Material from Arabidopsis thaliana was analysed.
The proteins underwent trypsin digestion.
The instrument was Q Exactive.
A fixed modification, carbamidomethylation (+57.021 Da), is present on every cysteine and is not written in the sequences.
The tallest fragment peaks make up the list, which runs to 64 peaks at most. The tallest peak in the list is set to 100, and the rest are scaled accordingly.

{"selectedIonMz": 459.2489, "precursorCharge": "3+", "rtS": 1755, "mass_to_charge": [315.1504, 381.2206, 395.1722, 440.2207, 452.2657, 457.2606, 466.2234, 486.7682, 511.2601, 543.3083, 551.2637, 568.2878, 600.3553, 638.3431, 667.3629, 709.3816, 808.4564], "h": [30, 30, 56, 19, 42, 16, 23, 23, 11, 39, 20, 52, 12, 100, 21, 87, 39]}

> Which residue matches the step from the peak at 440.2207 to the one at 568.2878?
The residue mass of glutamine (Q) is 128.0586, which matches the gap of 128.0671.

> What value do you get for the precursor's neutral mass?
1374.725 Da = 3 × (m/z − 1.00728).

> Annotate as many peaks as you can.
381.2206 y3 +HPK | 452.2657 y4 +A | 638.3431 y5 +W | 709.3816 y6 +A | 808.4564 y7 +V | 440.2207 b4 | 568.2878 b5 +Q | 667.3629 b6 +V | 551.2637 b5-NH3 | 466.2234 int(AWAH)

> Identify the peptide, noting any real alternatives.
GPVWQVAWAHPK [0.99]